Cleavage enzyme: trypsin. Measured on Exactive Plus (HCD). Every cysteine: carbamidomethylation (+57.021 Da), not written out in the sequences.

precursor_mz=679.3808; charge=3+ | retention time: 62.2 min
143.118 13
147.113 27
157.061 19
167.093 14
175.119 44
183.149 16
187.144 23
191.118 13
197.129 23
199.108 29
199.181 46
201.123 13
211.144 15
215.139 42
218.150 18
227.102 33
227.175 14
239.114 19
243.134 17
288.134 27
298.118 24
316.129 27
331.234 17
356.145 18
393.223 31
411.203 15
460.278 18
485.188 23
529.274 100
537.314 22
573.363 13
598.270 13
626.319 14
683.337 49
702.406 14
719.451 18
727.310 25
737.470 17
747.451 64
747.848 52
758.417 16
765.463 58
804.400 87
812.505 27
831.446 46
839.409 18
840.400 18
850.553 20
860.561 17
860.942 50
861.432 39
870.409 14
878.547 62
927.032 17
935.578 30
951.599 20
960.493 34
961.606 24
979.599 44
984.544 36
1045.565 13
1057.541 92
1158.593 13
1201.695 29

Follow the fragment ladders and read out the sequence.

Precursor m/z 679.3808 at 3+ works out to 2035.121 Da neutral mass.

Stepping through the y ions from the C-terminus, beginning from water plus a proton (19.018):
y1 147.113: +128.095 = K
y2 218.150: +71.037 = A
y3 331.234: +113.084 = L/I
y4 460.278: +129.044 = E
y5 573.363: +113.085 = L/I
y6 702.406: +129.043 = E
y7 831.446: +129.040 = E
y8 960.493: +129.047 = E
y9 1057.541: +97.048 = P
y10 1158.593: +101.052 = T
End of the y ladder to MH+: 877.53 = an unresolved gap

b ladder from the N-terminus, baseline proton = 1.007:
b2 243.134: +242.127 = perhaps E + L/I, or K + N (order unknown)
b? 765.463: +522.329 = an unresolved gap
b? 878.547: +113.084 = L/I
b? 979.599: +101.052 = T

So far the sequence reads [242.127][522.329]LTPEEELELAK, with masses in place of the unread parts. Read L as L or I.

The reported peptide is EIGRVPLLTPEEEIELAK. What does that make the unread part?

242.127 = EI (calculated 242.127)
522.329 = GRVPL (calculated 522.328)
Peptide mass: 2035.120 Da (calculated).

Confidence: almost certain
Peaks accounted for: 529.274: y9^2, 1057.541: y9, 747.451: b7-18, 878.547: b8, 765.463: b7, 831.446: y7, 979.599: b9, 215.139: a2, 960.493: y8, 147.113: y1, 485.188: internal-PEEE, 537.314: b5-18, 850.553: a8, 951.599: a9, 356.145: internal-PEE, 460.278: y4, 218.150: y2, 737.470: a7, 243.134: b2, 331.234: y3, 702.406: y6, 598.270: internal-PEEEI, 1158.593: y10, 573.363: y5, 201.123: y2-17